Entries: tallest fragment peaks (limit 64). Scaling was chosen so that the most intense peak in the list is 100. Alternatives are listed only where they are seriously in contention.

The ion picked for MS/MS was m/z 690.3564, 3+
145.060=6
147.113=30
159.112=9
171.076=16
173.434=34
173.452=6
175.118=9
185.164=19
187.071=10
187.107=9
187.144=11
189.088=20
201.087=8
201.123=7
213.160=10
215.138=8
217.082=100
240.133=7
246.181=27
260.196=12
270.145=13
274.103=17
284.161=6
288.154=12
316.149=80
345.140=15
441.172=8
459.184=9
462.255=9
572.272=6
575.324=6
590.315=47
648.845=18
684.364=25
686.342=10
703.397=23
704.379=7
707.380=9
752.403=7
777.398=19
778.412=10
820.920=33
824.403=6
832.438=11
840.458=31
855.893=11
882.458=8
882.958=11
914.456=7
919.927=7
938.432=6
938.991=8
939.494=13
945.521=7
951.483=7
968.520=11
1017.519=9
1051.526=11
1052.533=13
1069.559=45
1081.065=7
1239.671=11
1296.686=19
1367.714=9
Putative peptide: TDVISGEAGGITQHIGASEVK
Confidence: confident
Mods: none | Theoretical neutral mass: 2068.0437 Da | Mass error: +1.8 ppm | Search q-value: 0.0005 | Protein match: Translation initiation factor IF-2 (infB, Q18BH4) | Protein positions: 171-191 | Taxon: Clostridioides difficile | Observed mass: 2068.047 Da | Stretches of unproven order: T1-D2, G6-E7, G10-I11, G16-A17, S18-E19
Explained peaks:
145.060=6 internal SG
147.113=30 y1
159.112=9 ?
171.076=16 ?
173.434=34 ?
173.452=6 ?
175.118=9 ?
185.164=19 internal VI-CO
187.071=10 internal GE
187.107=9 ?
187.144=11 internal IT-CO
189.088=20 a2
201.087=8 internal EA
201.123=7 internal IS
213.160=10 internal VI
215.138=8 internal IT
217.082=100 b2
240.133=7 ?
246.181=27 y2
260.196=12 ?
270.145=13 ?
274.103=17 internal SGE
284.161=6 ?
288.154=12 a3
316.149=80 b3
345.140=15 internal SGEA
441.172=8 ?
459.184=9 ?
462.255=9 y4
572.272=6 ?
575.324=6 ?
590.315=47 y6
648.845=18 y13 2+
684.364=25 y14 2+
686.342=10 ?
703.397=23 y7
704.379=7 ?
707.380=9 ?
752.403=7 ?
777.398=19 y16 2+
778.412=10 ?
820.920=33 y17 2+
824.403=6 ?
832.438=11 ?
840.458=31 y8
855.893=11 ?
882.458=8 ?
882.958=11 ?
914.456=7 ?
919.927=7 ?
938.432=6 ?
938.991=8 ?
939.494=13 ?
945.521=7 ?
951.483=7 y9-NH3
968.520=11 y9
1017.519=9 ?
1051.526=11 ?
1052.533=13 y10-NH3
1069.559=45 y10
1081.065=7 ?
1239.671=11 y12
1296.686=19 y13
1367.714=9 y14

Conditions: Species of origin: Clostridioides difficile 630. Conditions of this sample: strain: 630; material: cell lysate; extract: RNA-bait pull-down eluate (streptavidin beads). Enzyme used for proteolysis: trypsin. Which instrument and fragmentation? Orbitrap Fusion and HCD.